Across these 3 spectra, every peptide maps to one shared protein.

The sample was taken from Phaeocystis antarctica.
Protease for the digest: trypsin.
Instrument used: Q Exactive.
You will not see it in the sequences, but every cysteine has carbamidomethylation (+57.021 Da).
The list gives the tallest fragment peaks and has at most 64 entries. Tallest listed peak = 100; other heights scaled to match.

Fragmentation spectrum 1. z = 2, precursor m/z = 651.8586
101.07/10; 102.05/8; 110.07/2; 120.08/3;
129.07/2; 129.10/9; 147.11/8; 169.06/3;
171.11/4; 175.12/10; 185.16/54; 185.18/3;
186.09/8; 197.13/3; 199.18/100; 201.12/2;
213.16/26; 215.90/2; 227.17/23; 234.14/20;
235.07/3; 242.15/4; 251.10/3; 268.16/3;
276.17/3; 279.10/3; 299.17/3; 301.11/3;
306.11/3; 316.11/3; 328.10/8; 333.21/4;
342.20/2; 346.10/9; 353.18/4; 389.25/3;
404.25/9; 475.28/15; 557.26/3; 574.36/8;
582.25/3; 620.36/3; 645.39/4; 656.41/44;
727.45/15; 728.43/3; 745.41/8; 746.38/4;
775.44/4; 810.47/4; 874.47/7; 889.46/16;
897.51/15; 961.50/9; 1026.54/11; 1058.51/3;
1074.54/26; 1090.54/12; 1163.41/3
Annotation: y1+ (175.12); y2+ (276.17); y3+ (389.25); y6+ (656.41); y7+ (727.45); y8+ (874.47); y9+ (961.50); y10+ (1090.54); b2+ (213.16); b3+ (342.20); y9-CH4SO+ (897.51); a2+ (185.16); internal PGI (268.16); internal SM[Oxidation]A (306.11); E immonium (102.05)
Candidate peptides:
* LVESM[Oxidation]APGIITR 0.99
Probably mixed in: IIGQDEAVAAVSK, charge 2, m/z 650.86; its peaks: y1+ (147.11); b2+ (227.17); y2+ (234.14); y3+ (333.21); y4+ (404.25); y5+ (475.28); y6+ (574.36); y7+ (645.39); y9+ (889.46); y11+ (1074.54)

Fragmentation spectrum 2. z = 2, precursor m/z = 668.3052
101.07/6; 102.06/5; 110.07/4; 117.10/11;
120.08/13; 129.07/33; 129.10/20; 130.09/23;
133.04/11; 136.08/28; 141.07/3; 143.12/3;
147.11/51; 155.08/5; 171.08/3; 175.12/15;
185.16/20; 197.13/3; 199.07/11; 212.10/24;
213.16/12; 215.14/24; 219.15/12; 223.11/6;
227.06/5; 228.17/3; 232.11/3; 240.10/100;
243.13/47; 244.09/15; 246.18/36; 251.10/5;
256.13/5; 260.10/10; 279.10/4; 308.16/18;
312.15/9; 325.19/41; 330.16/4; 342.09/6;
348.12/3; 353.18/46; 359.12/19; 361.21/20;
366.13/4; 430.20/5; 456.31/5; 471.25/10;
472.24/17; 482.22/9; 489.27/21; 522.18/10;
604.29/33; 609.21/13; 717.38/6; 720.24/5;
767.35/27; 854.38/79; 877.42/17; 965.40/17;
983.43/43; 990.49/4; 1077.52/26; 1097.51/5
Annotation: y1+ (147.11); y2+ (246.18); y3+ (361.21); y4+ (489.27); y5+ (604.29); y6+ (767.35); y7+ (854.38); y8+ (983.43); b2+ (240.10); b3+ (353.18); b4+ (482.22); y1-H2O+ (129.10); y1-NH3+ (130.09); y2-H2O+ (228.17); y4-H2O+ (471.25); y4-NH3+ (472.24); a2+ (212.10); a3+ (325.19); internal IE-CO (215.14); internal SY-CO (223.11); internal IE (243.13); internal DQ (244.09); internal SY (251.10); internal YD (279.10); internal IES-H2O (312.15); internal IES (330.16); internal SYD-H2O (348.12); internal DQD (359.12); internal SYD (366.13); internal YDQD (522.18); Q immonium (101.07); E immonium (102.06); Y immonium (136.08)
Candidate peptides:
* [Gln->pyro-Glu]-QQIESYDQDVK 0.99

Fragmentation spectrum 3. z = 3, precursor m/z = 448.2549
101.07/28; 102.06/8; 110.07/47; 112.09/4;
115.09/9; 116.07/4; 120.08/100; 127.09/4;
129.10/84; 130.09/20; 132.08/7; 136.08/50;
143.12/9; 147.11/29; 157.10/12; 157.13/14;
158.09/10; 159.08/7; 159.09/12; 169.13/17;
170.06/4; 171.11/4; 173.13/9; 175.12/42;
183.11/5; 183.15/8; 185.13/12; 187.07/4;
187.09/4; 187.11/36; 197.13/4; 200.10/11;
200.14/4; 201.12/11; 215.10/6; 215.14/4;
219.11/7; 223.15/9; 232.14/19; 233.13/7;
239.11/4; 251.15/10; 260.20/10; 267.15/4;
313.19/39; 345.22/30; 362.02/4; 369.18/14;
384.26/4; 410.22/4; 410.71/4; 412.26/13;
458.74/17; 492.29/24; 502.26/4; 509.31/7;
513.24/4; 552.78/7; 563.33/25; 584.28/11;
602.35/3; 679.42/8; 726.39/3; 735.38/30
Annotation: y1+ (175.12); y2+ (232.14); y3+ (345.22); y4+ (492.29); y5+ (563.33); y7+ (735.38); b2+ (185.13); b3+ (313.19); b4+ (412.26); b5+ (509.31); y1-NH3+ (158.09); a2+ (157.13); a4+ (384.26); internal PVGD (369.18); Q immonium (101.07); R-NH3 immonium (112.09); F immonium (120.08)
Candidate peptides:
* IAQVPVGDAFLGR 0.99

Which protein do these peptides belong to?
ATP synthase subunit alpha (atpA, G9FIC2).

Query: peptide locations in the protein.
QQIESYDQDVK (15-25), IAQVPVGDAFLGR (95-107), LVESMAPGIITR (129-140).

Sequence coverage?
They cover 36 of 501 residues (7%).